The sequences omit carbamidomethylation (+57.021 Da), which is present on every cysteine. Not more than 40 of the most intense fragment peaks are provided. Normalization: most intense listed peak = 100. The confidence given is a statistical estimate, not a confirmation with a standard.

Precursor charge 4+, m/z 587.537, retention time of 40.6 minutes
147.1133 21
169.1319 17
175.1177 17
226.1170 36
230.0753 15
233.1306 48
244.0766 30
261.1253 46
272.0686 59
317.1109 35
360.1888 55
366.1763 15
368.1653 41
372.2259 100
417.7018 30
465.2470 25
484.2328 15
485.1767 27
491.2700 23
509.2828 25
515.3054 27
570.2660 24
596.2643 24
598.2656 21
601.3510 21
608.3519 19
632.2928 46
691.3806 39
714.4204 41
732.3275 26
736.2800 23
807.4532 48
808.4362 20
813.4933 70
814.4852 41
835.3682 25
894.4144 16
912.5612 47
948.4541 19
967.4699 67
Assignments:
- 147.1133: y1
- 372.2259: y3
- 509.2828: y4
- 608.3519: y5
- 807.4532: y7
- 967.4699: y8
- 491.2700: y4-H2O
- 272.0686: b2-NH3
- 485.1767: b4-H2O
- 598.2656: b5-H2O
- 368.1653: b6-H2O++
- 835.3682: b7-NH3
- 417.7018: b7-H2O++
- 948.4541: b8-NH3
- 632.2928: b11-H2O++
- 226.1170: internal PQ
- 230.0753: internal ND
- 317.1109: internal SND
- 366.1763: internal DLH
- 465.2470: internal VDLH
Shortlist:
  QCVDLHVISNDVCAQVHPQK (prob. 90%)
PTMs: only the fixed ones
Monoisotopic mass: 2346.1209 Da
Bonds covered: 6 of 19
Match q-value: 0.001
From protein: Prostate-specific antigen (KLK3, P07288)
Protein positions: 172-191
Taxon: Homo sapiens
Measured neutral mass: 2346.119 Da
Residues whose order the peaks leave open: Q1-V12, A14-Q15, P18-Q19

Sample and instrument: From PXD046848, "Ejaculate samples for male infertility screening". The sample was obtained from Homo sapiens. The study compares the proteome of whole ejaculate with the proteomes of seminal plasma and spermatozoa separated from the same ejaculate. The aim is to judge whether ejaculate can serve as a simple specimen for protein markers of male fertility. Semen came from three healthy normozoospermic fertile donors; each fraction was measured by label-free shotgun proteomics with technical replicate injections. Sample details: material: seminal plasma; clinical group: healthy normozoospermic fertile. Peptides were generated by digestion with trypsin. The peptides were measured on Q Exactive HF.